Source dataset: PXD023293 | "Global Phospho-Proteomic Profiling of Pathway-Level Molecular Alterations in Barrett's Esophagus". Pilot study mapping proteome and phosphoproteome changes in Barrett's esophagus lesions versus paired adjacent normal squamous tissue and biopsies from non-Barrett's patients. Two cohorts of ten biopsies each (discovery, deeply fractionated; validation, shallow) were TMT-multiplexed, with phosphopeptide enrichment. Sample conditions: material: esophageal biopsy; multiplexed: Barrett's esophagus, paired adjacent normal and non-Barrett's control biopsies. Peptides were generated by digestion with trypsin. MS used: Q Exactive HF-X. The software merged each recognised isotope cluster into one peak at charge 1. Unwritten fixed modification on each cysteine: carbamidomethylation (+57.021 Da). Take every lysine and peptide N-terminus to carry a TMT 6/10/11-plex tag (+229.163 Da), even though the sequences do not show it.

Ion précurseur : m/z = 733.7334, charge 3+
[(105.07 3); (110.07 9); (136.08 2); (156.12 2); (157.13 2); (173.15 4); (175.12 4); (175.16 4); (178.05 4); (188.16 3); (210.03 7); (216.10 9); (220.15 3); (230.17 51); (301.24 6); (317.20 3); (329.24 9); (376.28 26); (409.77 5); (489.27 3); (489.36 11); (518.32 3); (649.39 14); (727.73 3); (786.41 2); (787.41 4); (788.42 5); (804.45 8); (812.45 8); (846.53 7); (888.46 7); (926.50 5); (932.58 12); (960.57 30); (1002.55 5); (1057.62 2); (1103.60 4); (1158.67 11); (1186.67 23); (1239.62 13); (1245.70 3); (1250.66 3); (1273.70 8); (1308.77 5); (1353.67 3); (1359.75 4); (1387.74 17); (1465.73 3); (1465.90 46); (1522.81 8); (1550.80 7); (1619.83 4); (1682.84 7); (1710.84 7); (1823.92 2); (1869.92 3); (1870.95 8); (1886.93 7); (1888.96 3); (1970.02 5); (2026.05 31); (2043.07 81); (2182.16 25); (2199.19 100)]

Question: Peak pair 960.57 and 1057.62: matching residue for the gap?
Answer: The gap amounts to 97.05; the matching residue is proline (P) at residue mass 97.05.

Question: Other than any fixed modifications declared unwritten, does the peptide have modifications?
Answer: No modifications to list.

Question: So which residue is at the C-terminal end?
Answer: K, lysine.

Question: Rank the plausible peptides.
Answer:
  VCKNPESNYCLK, 99%

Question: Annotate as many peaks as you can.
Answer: y1+ at 376.28 | y2+ at 489.36 | y3+ at 649.39 | y4+ at 812.45 | y5+ at 926.50 | y8+ at 1239.62 | y9+ at 1353.67 | y11+ at 1870.95 | b1+ at 329.24 | b2+ at 489.27 | b3+ at 846.53 | b4+ at 960.57 | b5+ at 1057.62 | b6+ at 1186.67 | b7+ at 1273.70 | b8+ at 1387.74 | b9+ at 1550.80 | b10+ at 1710.84 | b11+ at 1823.92 | a1+ at 301.24 | a4+ at 932.58 | a6+ at 1158.67 | a7+ at 1245.70 | a8+ at 1359.75 | a9+ at 1522.81 | a10+ at 1682.84 | precursor-H2O+++ at 727.73 | precursor+ at 2199.19 | immonium Y at 136.08 | cleaved tag at 230.17

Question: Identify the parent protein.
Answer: All-trans-retinol dehydrogenase [NAD(+)] ADH1B (ADH1B, P00325), residues 103 to 114.

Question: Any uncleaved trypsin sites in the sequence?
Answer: 1 in total, after K3.

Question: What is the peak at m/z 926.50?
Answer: Identity of m/z 926.50: y5+ - the last 5 residues (NYCLK), charge 1+.